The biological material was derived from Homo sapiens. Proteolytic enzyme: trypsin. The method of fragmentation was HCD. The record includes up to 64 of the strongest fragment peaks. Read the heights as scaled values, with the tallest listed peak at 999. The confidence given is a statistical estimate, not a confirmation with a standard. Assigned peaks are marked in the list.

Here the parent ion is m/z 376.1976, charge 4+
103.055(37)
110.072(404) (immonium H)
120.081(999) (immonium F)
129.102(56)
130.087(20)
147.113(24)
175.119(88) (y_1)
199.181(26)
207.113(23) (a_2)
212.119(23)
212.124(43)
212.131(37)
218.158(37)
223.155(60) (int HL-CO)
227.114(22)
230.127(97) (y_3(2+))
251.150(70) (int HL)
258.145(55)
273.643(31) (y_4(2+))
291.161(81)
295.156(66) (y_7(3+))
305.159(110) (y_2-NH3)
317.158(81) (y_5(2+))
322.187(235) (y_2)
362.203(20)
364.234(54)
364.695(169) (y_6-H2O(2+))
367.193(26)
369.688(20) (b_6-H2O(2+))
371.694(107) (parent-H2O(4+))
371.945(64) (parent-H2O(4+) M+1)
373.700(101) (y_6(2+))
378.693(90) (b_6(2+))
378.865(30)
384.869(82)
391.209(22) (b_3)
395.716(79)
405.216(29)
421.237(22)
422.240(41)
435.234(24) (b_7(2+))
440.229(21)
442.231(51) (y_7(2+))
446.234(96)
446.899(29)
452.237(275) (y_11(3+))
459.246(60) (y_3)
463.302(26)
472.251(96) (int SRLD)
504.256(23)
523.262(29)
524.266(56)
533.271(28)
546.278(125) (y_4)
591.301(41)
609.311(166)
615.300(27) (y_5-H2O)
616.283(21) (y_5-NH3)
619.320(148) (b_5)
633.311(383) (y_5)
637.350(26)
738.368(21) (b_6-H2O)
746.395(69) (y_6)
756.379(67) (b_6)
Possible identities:
1. FSRLDHLSSHFR (confidence 0.99)
Calculated mass: 1500.7586 Da; Cleavages seen: 9 of 11; Precursor neutral mass: 1500.761 Da; Order not fixed by the main ion series: S2-R3, L4-D5